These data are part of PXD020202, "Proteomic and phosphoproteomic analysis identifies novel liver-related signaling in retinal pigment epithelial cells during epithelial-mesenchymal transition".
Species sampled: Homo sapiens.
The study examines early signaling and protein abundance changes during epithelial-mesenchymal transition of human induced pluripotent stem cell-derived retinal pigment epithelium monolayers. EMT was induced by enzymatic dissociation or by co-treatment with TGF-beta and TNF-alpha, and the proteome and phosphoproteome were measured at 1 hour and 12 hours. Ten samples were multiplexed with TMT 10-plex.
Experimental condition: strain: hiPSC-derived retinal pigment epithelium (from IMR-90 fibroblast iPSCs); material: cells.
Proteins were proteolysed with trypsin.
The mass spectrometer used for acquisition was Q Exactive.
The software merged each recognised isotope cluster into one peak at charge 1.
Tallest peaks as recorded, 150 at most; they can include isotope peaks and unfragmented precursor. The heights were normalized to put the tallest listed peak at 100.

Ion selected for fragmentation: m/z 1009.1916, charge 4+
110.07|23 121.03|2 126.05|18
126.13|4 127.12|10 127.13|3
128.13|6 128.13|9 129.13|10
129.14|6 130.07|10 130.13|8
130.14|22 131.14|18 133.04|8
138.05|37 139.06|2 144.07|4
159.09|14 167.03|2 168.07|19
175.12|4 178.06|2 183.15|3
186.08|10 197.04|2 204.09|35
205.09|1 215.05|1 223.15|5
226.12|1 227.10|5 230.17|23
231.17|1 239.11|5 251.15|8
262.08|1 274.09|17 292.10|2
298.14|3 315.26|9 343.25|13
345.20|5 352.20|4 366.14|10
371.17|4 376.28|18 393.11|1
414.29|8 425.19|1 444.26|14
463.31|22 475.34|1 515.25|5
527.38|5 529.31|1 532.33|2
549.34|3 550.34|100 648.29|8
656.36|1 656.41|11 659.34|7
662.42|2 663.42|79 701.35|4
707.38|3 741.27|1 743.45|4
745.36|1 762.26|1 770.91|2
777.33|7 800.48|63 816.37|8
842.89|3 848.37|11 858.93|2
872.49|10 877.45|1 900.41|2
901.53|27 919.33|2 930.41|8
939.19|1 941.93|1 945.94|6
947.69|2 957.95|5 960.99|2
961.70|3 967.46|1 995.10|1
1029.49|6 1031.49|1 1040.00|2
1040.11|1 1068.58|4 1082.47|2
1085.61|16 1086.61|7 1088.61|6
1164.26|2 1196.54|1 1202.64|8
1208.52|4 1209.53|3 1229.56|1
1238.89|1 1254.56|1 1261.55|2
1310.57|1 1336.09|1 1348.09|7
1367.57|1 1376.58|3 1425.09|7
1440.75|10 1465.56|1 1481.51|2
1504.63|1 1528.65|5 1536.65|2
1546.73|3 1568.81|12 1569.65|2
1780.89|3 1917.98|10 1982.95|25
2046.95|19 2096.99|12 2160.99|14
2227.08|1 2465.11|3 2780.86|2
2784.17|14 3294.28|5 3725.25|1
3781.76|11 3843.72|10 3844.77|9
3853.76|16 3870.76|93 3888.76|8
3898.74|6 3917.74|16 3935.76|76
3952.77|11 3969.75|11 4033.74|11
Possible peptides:
* [TMT6plex]-IALESEGRPEEQM[Oxidation]ESDNC[Carbamidomethyl]S[Phospho]GGDDDWTHLSSK[TMT6plex]	0.95
Modified residues: a TMT 6/10/11-plex tag on the N-terminus, oxidation on M13, carbamidomethylation on C18, phosphorylation on S19 and a TMT 6/10/11-plex tag on K31
Elemental formula: C156[13C]8H256N43[15N]2O67PS2
Monoisotopic mass: 4032.7396 Da
Cleavages seen: 22 of 30
From protein: Sequestosome-1 (SQSTM1, Q13501)
Residues the ladder does not order: G7-R8, P9-E10, M13-D16, C18-S19, G21-D22, D24-W25
Assigned peaks:
110.07: immonium H
126.13: reporter ion
127.12: reporter ion
127.13: reporter ion
128.13: reporter ion
128.13: reporter ion
129.13: reporter ion
129.14: reporter ion
130.13: reporter ion
130.14: reporter ion
131.14: reporter ion
133.04: immonium C(cam)
159.09: immonium W
223.15: y2-H2O²⁺
227.10: int(PE)
230.17: tag ion
231.17: tag ion+i
239.11: int(TH)
251.15: int(HL)
315.26: a1
343.25: b1
352.20: int(THL)
376.28: y1
414.29: b2
425.19: int(WTH)
463.31: y2
527.38: b3
532.33: y3-H2O
550.34: y3
656.36: b10²⁺
656.41: b4
659.34: y9²⁺
663.42: y4
743.45: b5
745.36: y11²⁺
800.48: y5
848.37: y13-H2O²⁺
872.49: b6
901.53: y6
957.95: b15-NH3²⁺
1068.58: b8-NH3
1085.61: b8
1086.61: b8+i
1202.64: y8
1367.57: b23-H3PO4²⁺
1425.09: b24-H3PO4²⁺
1440.75: b11
1465.56: b24-NH3²⁺
1546.73: y12
1568.81: b12
1780.89: b14-CH4SO
1982.95: b16-CH4SO
2046.95: b16
2096.99: b17-CH4SO
2160.99: b17
4033.74: prec